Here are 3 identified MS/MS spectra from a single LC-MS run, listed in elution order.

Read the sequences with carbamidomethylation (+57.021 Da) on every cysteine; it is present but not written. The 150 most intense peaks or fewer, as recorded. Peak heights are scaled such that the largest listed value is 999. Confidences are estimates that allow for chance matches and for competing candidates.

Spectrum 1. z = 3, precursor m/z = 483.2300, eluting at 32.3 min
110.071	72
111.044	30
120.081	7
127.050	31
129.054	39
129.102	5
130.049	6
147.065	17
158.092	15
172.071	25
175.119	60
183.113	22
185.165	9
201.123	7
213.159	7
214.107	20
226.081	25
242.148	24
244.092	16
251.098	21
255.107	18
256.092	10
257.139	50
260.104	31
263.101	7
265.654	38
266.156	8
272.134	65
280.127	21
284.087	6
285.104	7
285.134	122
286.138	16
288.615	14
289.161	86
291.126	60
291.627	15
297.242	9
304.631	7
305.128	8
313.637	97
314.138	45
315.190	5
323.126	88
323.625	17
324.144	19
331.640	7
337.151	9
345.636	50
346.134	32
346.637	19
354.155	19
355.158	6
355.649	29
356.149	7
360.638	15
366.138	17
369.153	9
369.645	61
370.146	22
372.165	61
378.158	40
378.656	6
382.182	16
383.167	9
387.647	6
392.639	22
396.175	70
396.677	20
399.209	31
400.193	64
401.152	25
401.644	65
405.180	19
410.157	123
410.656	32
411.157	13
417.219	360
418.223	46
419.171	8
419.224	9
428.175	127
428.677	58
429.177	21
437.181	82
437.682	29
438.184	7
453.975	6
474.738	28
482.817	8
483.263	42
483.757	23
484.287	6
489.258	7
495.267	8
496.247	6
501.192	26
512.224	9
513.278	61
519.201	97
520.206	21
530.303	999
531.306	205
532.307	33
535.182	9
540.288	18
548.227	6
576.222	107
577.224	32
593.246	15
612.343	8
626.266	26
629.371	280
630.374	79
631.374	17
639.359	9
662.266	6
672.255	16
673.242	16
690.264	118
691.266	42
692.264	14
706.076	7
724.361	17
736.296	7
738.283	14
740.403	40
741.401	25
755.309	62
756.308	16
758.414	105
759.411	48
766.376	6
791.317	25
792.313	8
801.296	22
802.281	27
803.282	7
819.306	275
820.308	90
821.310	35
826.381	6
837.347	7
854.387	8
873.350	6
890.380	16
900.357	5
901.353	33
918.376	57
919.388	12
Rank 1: HFSM(ox)GNEVLQNR 99%
Modifications: oxidation on M4
Monoisotopic mass: 1446.6674 Da
Protein's organism: Homo sapiens
Measured neutral mass: 1446.668 Da
Peak annotations:
530.303,y4+
417.219,y3+
629.371,y5+
819.306,b7+
531.306,y4+ 13C
410.157,b7++
285.134,b2+
690.264,b6+
576.222,b5+
758.414,y6+
519.201,b4+
820.308,b7+ 13C
289.161,y2+
630.374,y5+ 13C
110.071,Imm-H
401.644,b7-NH3++
272.134,y2-NH3+
400.193,y3-NH3+
755.309,b7-CH4SO+
372.165,b3+
513.278,y4-NH3+
175.119,y1+
918.376,b8+
345.636,b6++
257.139,a2+
759.411,y6+ 13C
418.223,y3+ 13C
691.266,b6+ 13C
740.403,y6-H2O+
265.654,y4++
821.310,b7+ 13C2
532.307,y4+ 13C2
901.353,b8-NH3+
346.134,b6++ 13C
410.656,b7++ 13C
577.224,b5+ 13C
399.209,y3-H2O+
260.104,b4++
802.281,b7-NH3+
501.192,b4-H2O+
626.266,b6-CH4SO+
401.152,b7-H2O++
172.071,internal-GN
791.317,a7+
226.081,internal-NE-H2O
741.401,y6-H2O+ 13C
242.148,internal-LQ
801.296,b7-H2O+
520.206,b4+ 13C
251.098,b4-H2O++
346.637,b6++ 13C2
354.155,b3-H2O+
631.374,y5+ 13C2
756.308,b7-CH4SO+ 13C
673.242,b6-NH3+
672.255,b6-H2O+
244.092,internal-NE
286.138,b2+ 13C
890.380,a8+
158.092,y1-NH3+
288.615,b5++
692.264,b6+ 13C2
411.157,b7++ 13C2
512.224,b5-CH4SO+
185.165,internal-VL-CO
419.224,y3+ 13C2
266.156,y4++ 13C
792.313,a7+ 13C
612.343,y5-NH3+
803.282,b7-NH3+ 13C
120.081,Imm-F
213.159,internal-VL
548.227,a5+
355.158,b3-H2O+ 13C
662.266,a6+
900.357,b8-H2O+
315.190,y5++

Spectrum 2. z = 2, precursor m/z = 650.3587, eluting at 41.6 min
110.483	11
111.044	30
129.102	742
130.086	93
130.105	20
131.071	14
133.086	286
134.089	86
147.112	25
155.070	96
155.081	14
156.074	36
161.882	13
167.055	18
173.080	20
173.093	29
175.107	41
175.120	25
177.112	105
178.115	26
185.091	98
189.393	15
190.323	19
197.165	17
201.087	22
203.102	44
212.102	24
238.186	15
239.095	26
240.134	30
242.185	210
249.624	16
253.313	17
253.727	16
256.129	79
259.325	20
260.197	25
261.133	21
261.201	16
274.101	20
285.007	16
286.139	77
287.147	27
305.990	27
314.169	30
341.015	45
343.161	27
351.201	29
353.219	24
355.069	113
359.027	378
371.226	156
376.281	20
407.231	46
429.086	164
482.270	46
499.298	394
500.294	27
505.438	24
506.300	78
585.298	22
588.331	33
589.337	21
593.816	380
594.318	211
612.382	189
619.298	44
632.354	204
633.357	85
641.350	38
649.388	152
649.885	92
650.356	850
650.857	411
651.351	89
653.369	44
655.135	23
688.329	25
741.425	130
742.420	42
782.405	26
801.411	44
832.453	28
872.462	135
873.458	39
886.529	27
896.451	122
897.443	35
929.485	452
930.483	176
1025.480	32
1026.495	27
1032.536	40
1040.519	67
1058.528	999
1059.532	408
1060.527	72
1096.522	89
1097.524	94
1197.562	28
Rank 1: IKEGMEIPNLR 99%
Modifications: none
Monoisotopic mass: 1298.7017 Da
Protein's organism: Homo sapiens
Measured neutral mass: 1298.703 Da
Peak annotations:
1058.528,y9+
650.356,prec++
929.485,y8+
650.857,prec++ 13C
1059.532,y9+ 13C
499.298,y4+
593.816,y10++
594.318,y10++ 13C
242.185,b2+
612.382,y5+
930.483,y8+ 13C
371.226,b3+
872.462,y7+
741.425,y6+
1060.527,y9+ 13C2
1040.519,y9-H2O+
482.270,y4-NH3+
801.411,b7+
873.458,y7+ 13C
641.350,prec-H2O++
688.329,b6+
175.120,y1+
353.219,b3-H2O+
212.102,internal-PN
585.298,y10-NH3++

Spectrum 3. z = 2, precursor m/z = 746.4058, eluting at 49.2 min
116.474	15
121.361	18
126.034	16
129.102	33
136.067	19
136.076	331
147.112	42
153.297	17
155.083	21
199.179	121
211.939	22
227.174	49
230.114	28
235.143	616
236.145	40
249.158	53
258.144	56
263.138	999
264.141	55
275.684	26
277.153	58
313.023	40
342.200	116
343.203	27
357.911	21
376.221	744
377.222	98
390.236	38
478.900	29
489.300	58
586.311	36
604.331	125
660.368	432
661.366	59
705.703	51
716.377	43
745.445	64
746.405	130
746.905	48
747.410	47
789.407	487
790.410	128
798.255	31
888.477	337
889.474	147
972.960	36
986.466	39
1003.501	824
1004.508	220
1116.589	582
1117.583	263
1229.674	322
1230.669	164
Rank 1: VYLLDVQ(deam)GNITQK 98%
Modifications: deamidation on Q7
Monoisotopic mass: 1490.7981 Da
Protein's organism: Homo sapiens
Measured neutral mass: 1490.797 Da
Peak annotations:
263.138,b2+
1003.501,b9+
376.221,b3+
235.143,a2+
1116.589,b10+
789.407,y7+
660.368,y6+
888.477,y8+
136.076,Imm-Y
1229.674,y11+
1117.583,b10+ 13C
1004.508,b9+ 13C
1230.669,y11+ 13C
889.474,y8+ 13C
746.405,prec++
790.410,y7+ 13C
604.331,b5+
199.179,internal-LL-CO
342.200,internal-LLD
377.222,b3+ 13C
661.366,y6+ 13C
489.300,b4+
277.153,internal-YL
258.144,y2-NH3+
264.141,b2+ 13C
249.158,internal-YL-CO
227.174,internal-LL
746.905,prec++ 13C
747.410,prec++ 13C2
147.112,y1+
236.145,a2+ 13C
986.466,b9-NH3+
390.236,internal-YLL
586.311,y5-NH3+
129.102,y1-H2O+
230.114,internal-TQ
343.203,internal-LLD 13C

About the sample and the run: In terms of species, the sample is from Homo sapiens. Proteins were digested with trypsin. Fragmented using HCD.